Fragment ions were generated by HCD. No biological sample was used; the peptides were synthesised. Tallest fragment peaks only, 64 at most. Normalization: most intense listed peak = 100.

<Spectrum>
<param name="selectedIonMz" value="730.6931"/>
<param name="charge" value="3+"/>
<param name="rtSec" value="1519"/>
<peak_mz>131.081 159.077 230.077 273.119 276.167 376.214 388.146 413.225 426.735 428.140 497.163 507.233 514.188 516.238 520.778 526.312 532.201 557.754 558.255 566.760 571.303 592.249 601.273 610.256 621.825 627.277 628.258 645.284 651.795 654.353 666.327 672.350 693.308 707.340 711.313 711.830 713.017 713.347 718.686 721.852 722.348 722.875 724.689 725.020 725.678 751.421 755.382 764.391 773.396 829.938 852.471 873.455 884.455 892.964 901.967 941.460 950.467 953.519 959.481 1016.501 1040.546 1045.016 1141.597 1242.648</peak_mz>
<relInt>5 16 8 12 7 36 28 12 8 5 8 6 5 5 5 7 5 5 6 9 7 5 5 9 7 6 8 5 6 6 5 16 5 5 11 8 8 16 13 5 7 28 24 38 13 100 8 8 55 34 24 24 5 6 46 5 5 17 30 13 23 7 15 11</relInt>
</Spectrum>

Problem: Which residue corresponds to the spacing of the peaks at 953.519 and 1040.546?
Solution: Gap of 87.027 observed, consistent with residue mass 87.032 for serine (S).

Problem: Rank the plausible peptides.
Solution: TGNDGSLTTTTTSTTPQLHTR
Est. probability: 99%

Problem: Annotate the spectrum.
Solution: 131.081 = a2, 159.077 = b2, 230.077 = int ND, 273.119 = b3, 276.167 = y2, 376.214 = y6++, 388.146 = b4, 413.225 = y3, 426.735 = y7++, 428.140 = b5-NH3, 514.188 = b6-H2O, 520.778 = y9++, 526.312 = y4, 532.201 = b6, 571.303 = y10++, 621.825 = y11++, 627.277 = b7-H2O, 628.258 = b7-NH3, 645.284 = b7, 672.350 = y12++, 722.875 = y13++, 724.689 = p-H2O+++, 725.020 = p-NH3+++, 751.421 = y6, 764.391 = y14-H2O++, 773.396 = y14++, 829.938 = y15++, 852.471 = y7, 873.455 = y16++, 892.964 = y17-H2O++, 901.967 = y17++, 950.467 = y18-H2O++, 953.519 = y8, 959.481 = y18++, 1016.501 = y19++, 1040.546 = y9, 1045.016 = y20++, 1141.597 = y10, 1242.648 = y11

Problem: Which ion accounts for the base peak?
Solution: For m/z 751.421, the assignment is y6: the last 6 residues (PQLHTR), charge 1+.

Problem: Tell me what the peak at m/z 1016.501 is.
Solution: Ion y19++ is the peak at m/z 1016.501: the last 19 residues (NDGSLTTTTTSTTPQLHTR), charge 2+.